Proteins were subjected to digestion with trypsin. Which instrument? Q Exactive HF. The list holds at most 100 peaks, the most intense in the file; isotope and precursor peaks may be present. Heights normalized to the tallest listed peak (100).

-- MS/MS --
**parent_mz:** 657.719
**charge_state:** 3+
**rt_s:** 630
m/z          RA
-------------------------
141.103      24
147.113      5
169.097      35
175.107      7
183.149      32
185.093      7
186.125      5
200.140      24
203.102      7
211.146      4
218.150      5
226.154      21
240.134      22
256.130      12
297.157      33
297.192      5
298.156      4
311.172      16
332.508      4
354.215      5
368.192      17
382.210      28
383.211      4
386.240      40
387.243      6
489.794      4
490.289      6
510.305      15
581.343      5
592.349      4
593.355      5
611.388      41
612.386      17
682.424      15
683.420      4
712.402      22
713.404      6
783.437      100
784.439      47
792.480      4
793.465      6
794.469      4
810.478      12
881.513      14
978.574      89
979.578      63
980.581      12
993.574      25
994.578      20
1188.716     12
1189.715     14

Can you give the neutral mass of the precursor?
1970.135 Da; that is (m/z − 1.00728) times 3.

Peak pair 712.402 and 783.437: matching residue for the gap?
Here the gap is 71.035, a match for alanine (A) with its residue mass of 71.037.

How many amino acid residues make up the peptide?
21 residues.

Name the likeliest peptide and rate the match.
TTAKPAAAAPIPAQAPKPAAK
Certainty: 99%
Other candidates: none close

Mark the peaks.
141.10 int. PA-CO, 147.11 y1, 169.10 int. PA, 175.11 a2, 183.15 int. PI-CO, 185.09 b2-H2O, 200.14 y2-H2O, 203.10 b2, 211.15 int. PI, 218.15 y2, 226.15 int. KP, 240.13 int. PAA, 256.13 b3-H2O, 297.16 int. PAQ, 297.19 int. AKP, 311.17 int. PAAA, 368.19 int. PAQA, 382.21 int. PAAAA, 383.21 int. PAAAA iso1, 386.24 y4, 387.24 y4 iso1, 489.79 y10(2+), 581.34 b13(2+), 611.39 y6, 612.39 y6 iso1, 682.42 y7, 712.40 b8, 713.40 b8 iso1, 783.44 b9, 784.44 b9 iso1, 793.47 b17(2+), 810.48 y8, 881.51 y9, 978.57 y10, 979.58 y10 iso1, 980.58 y10 iso2, 993.57 b11, 994.58 b11 iso1, 1188.72 y12, 1189.72 y12 iso1